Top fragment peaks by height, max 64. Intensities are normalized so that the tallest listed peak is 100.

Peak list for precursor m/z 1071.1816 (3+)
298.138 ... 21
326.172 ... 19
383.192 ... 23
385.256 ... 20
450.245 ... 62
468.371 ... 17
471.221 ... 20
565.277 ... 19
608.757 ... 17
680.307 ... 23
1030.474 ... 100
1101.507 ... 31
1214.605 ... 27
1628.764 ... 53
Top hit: AAAAEGPLDVQAQFDVADLDLAGGHVDDAFGR (90%)
PTMs: none; Chemical formula: C139H211N39O49; Theoretical neutral mass: 3210.5218 Da; Backbone bonds with an ion: 8 of 31; From protein: Tetratricopeptide repeat protein (NMQ05_09540, A0ACD4B1L1); Measured neutral mass: 3210.523 Da
Fragment matches:
450.245 → y(4)+
565.277 → y(5)+
680.307 → y(6)+
1030.474 → y(10)+
1101.507 → y(11)+
1214.605 → y(12)+
1628.764 → y(16)+
471.221 → b(6)+
326.172 → int. PLD
383.192 → int. GPLD

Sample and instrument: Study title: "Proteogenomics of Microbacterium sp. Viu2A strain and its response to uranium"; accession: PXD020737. The sample was prepared from Microbacterium sp. Shotgun proteomics of the bacterium Microbacterium sp. Viu2A exposed to 10 µM uranyl nitrate versus an unexposed control. Cells were sampled 30 min, 4 h and 24 h after exposure, and proteins were identified against a database derived from the strain's complete genome. Sample details: strain: Viu2A. Cleaved with trypsin. Instrument | Q Exactive HF.